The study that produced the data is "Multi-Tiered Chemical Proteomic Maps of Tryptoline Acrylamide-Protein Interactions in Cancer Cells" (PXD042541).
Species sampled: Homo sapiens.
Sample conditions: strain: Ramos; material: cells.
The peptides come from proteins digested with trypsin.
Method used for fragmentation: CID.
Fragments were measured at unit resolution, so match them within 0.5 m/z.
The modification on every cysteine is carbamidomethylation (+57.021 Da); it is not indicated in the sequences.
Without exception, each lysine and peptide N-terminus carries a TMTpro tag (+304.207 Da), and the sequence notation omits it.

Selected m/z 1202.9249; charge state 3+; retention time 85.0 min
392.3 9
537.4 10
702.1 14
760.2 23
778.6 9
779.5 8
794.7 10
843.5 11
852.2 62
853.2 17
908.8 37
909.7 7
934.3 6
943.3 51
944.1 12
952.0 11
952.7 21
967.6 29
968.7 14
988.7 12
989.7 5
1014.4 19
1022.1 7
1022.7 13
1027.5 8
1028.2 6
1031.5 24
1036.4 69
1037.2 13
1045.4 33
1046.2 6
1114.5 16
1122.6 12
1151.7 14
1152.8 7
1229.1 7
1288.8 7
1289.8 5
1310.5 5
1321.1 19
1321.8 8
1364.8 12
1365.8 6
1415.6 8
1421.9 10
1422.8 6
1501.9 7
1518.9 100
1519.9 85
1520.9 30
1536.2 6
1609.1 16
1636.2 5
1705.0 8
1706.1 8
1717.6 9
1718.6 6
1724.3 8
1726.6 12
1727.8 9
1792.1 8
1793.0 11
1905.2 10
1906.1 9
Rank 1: SPTTSPIYHNGQDLSWPGPANDSTLEAQYR
P(correct): 99%
PTMs: only the fixed ones
Elemental formula: C152[13C]7H237N41[15N]2O53
Precursor mass error: +5.0 ppm
Bonds covered: 15 of 29
Organism: Homo sapiens
Observed mass: 3605.753 Da
Matched peaks: 537.4 -> y4 | 967.6 -> y8 | 1364.8 -> y12 | 1421.9 -> y13 | 1518.9 -> y14 | 760.2 -> y14 2+ | 1705.0 -> y15 | 1792.1 -> y16 | 1905.2 -> y17 | 1229.1 -> y22 2+ | 1310.5 -> y23 2+ | 1415.6 -> y25 2+ | 392.3 -> b1 | 778.6 -> b5 | 988.7 -> b7 | 1151.7 -> b8 | 1288.8 -> b9 | 702.1 -> b10 2+ | 794.7 -> b12 2+ | 852.2 -> b13 2+ | 908.8 -> b14 2+ | 952.0 -> b15 2+ | 1045.4 -> b16 2+ | 1321.1 -> b22 2+ | 1536.2 -> b26 2+ | 1501.9 -> y14-NH3 | 943.3 -> b15-H2O 2+ | 1036.4 -> b16-H2O 2+ | 968.7 -> y8 M+1 | 989.7 -> b7 M+1 | 1152.8 -> b8 M+1 | 1289.8 -> b9 M+1 | 1365.8 -> y12 M+1 | 1422.8 -> y13 M+1 | 1519.9 -> y14 M+1 | 1706.1 -> y15 M+1 | 1793.0 -> y16 M+1 | 1906.1 -> y17 M+1